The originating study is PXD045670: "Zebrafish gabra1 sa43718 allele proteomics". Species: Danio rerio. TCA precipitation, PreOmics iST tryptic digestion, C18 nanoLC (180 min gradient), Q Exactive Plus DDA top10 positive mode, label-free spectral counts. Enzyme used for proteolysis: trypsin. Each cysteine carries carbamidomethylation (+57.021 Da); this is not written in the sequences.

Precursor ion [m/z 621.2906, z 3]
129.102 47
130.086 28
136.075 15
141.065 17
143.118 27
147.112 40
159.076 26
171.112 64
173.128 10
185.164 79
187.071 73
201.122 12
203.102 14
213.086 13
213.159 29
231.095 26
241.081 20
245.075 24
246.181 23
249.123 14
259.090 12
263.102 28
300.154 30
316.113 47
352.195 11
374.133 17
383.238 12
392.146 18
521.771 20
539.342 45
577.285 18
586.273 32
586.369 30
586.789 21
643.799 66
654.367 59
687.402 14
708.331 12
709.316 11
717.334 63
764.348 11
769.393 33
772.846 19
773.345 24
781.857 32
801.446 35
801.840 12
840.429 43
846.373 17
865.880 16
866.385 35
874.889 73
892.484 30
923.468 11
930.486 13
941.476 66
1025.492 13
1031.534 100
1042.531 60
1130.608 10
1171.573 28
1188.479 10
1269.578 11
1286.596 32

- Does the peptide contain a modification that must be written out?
  The answer is no.

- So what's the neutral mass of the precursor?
  By the relation M = (m/z − 1.00728) × 3, M is 1860.850 Da.

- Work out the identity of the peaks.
  y1-H2O at 129.102 | y1-NH3 at 130.086 | a2 at 143.118 | y1 at 147.112 | GE-CO internal at 159.076 | b2 at 171.112 | GE internal at 187.071 | TT internal at 203.102 | ET-H2O internal at 213.086 | ET internal at 231.095 | EE-H2O internal at 241.081 | DE internal at 245.075 | y2 at 246.181 | EE internal at 259.090 | FD internal at 263.102 | b3 at 300.154 | GEE internal at 316.113 | EFD-H2O internal at 374.133 | y3 at 383.238 | EFD internal at 392.146 | y9^2 at 521.771 | y4 at 539.342 | y10-H2O^2 at 577.285 | y11^2 at 643.799 | y5 at 654.367 | y12-H2O^2 at 708.331 | y12^2 at 717.334 | y6 at 769.393 | y13-H2O^2 at 772.846 | y13-NH3^2 at 773.345 | y13^2 at 781.857 | y7 at 840.429 | y14^2 at 846.373 | y15-H2O^2 at 865.880 | y15^2 at 874.889 | y8-H2O at 923.468 | y8 at 941.476 | y9-NH3 at 1025.492 | y9 at 1042.531 | y10 at 1171.573 | y11-NH3 at 1269.578 | y11 at 1286.596

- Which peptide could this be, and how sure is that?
  LGEEFDETTADDRHVK [confident]